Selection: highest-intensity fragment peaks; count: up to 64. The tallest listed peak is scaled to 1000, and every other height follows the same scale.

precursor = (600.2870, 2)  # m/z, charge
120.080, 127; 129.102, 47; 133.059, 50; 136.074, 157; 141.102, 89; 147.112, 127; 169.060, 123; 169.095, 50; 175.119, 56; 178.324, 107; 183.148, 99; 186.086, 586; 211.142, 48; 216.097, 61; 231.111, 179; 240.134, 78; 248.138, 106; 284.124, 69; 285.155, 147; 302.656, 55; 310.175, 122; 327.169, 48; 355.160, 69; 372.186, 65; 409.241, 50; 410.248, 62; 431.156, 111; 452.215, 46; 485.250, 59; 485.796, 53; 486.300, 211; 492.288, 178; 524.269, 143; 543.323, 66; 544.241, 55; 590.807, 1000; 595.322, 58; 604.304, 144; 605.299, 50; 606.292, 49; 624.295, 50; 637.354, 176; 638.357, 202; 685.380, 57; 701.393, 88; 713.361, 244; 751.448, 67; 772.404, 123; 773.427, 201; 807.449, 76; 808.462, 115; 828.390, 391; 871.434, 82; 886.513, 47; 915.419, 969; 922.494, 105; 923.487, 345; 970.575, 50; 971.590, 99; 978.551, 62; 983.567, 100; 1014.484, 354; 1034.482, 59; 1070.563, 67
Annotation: 120.080 immonium F, 136.074 immonium Y, 169.060 b2-NH3, 186.086 b2, 285.155 b3, 355.160 b4-NH3, 372.186 b4, 485.250 y3, 713.361 y5, 828.390 y6, 871.434 b8, 915.419 y7, 1014.484 y8, 1034.482 b9
Ranked matches:
#1 ANVSDLDRYF, 99%
Error: -2.0 ppm | Matched intensity: 38% | Backbone bonds with an ion: 7 of 9 | Residues the ladder does not order: A1-N2, L6-D7

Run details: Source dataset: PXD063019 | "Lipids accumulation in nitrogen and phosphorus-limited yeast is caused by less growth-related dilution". Species in the dataset: Yarrowia lipolytica and Rhodotorula toruloides. Sample conditions: strain: IFO0880; material: cells; method: label-free data-dependent acquisition, Orbitrap Fusion Lumos. Peptides were generated by digestion with trypsin. Peptides were fragmented with HCD.